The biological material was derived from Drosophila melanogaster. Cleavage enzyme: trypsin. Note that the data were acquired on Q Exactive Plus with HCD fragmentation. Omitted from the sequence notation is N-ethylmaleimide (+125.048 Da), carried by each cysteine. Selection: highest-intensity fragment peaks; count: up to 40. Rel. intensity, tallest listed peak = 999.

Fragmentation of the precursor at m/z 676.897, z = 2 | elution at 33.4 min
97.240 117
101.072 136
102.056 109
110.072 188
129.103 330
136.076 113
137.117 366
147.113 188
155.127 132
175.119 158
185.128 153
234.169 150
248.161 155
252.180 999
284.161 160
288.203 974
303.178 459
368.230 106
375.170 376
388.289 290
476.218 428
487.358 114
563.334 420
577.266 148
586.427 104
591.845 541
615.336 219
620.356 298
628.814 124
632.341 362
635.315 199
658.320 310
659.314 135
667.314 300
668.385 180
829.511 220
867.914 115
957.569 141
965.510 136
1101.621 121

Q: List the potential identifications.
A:
1. LGGPAQQDVVK(+8)PK(+8) | secure, 99%

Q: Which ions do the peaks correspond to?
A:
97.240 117 none
101.072 136 imm. Q
102.056 109 none
110.072 188 none
129.103 330 none
136.076 113 none
137.117 366 y1-H2O+
147.113 188 none
155.127 132 y1+
175.119 158 none
185.128 153 none
234.169 150 y2-H2O+
248.161 155 none
252.180 999 y2+
284.161 160 none
288.203 974 none
303.178 459 none
368.230 106 none
375.170 376 none
388.289 290 y3+
476.218 428 none
487.358 114 y4+
563.334 420 y10++
577.266 148 none
586.427 104 y5+
591.845 541 y11++
615.336 219 none
620.356 298 y12++
628.814 124 none
632.341 362 none
635.315 199 b7-NH3+
658.320 310 none
659.314 135 none
667.314 300 none
668.385 180 prec-NH3++
829.511 220 y7+
867.914 115 none
957.569 141 y8+
965.510 136 b10+
1101.621 121 b11+

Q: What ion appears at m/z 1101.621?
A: The identity of the m/z 1101.621 peak is b11+: the first 11 residues (LGGPAQQDVVK), charge 1+.

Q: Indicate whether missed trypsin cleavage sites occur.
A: Missed sites: 0.